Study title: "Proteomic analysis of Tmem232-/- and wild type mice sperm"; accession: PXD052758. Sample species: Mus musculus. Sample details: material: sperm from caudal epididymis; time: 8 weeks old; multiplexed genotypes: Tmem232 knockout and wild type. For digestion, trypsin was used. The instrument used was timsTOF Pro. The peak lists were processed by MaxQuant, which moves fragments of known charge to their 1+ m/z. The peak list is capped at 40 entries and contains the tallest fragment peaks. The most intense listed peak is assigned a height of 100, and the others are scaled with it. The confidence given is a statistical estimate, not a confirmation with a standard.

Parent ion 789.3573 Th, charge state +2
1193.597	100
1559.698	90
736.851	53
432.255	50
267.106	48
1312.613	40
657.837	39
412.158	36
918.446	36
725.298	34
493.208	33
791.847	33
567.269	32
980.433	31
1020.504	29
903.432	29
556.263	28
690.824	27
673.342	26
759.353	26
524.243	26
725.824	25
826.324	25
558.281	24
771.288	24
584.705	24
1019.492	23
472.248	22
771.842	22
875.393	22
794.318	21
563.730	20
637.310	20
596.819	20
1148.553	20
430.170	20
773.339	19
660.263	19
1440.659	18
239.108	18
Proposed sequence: HEYETELEDERK (confident)
Modified residues: none
Chemical formula: C66H100N18O27
Calculated mass: 1576.7005 Da
Precursor mass error: -0.3 ppm
Explained intensity: 23%
Bond coverage: 6 of 11
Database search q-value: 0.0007
Protein's organism: Mus musculus
Observed mass: 1576.700 Da
Termini: one end was not made by the enzyme
Residues whose order the peaks leave open: E6-D9, E10-K12
Fragment assignments:
mz,ion
267.11,b2
412.16,b3-H2O
430.17,b3
432.26,y3
660.26,b5
771.29,b6-H2O
918.45,y7
1019.49,y8
1148.55,y9
1440.66,y11